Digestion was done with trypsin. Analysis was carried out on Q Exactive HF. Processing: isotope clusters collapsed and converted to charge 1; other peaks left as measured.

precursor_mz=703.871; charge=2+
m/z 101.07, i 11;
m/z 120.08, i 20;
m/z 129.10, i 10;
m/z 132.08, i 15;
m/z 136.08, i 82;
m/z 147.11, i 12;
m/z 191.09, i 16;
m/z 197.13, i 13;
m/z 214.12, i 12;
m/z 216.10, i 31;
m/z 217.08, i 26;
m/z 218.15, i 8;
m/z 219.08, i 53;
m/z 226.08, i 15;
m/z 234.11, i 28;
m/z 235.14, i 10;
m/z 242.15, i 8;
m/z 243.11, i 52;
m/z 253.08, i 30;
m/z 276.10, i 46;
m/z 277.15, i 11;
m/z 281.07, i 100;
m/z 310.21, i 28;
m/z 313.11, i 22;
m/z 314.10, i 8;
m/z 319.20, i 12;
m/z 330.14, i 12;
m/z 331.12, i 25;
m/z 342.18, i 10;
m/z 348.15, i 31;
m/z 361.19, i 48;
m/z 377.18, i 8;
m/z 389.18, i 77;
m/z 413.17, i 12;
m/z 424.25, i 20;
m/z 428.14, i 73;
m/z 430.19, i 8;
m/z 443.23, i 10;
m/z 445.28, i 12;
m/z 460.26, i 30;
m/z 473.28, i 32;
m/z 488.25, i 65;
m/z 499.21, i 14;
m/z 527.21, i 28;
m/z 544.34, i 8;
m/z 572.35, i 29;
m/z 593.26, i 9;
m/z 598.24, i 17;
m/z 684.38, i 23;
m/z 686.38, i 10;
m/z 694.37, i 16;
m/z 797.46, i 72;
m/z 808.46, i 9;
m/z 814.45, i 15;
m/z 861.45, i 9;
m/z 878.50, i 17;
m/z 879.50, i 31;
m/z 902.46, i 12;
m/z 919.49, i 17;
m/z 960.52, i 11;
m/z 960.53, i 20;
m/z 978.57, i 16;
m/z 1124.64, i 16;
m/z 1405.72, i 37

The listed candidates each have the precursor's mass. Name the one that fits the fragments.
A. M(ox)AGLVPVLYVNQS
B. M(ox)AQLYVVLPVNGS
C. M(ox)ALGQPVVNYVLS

A. Matched b and y ions per candidate: 10 for A, 1 for B and 3 for C.

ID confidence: almost certain
Peak assignments: 101.07 Q immonium; 136.08 Y immonium; 191.09 a(2); 197.13 VP internal; 214.12 VN internal; 216.10 y(2)-H2O; 217.08 y(2)-NH3; 219.08 b(2); 234.11 y(2); 242.15 AGL internal; 243.11 NQ internal; 276.10 b(3); 277.15 LY internal; 310.21 LVP internal; 330.14 y(3)-H2O; 331.12 y(3)-NH3; 342.18 VNQ internal; 348.15 y(3); 361.19 a(4); 377.18 YVN internal; 389.18 b(4); 424.25 b(5)-CH4SO; 430.19 y(4)-NH3; 460.26 a(5); 473.28 PVLY internal; 488.25 b(5); 572.35 PVLYV internal; 593.26 y(5)-NH3; 684.38 b(7); 797.46 b(8); 902.46 y(8)-NH3; 919.49 y(8); 960.52 b(9)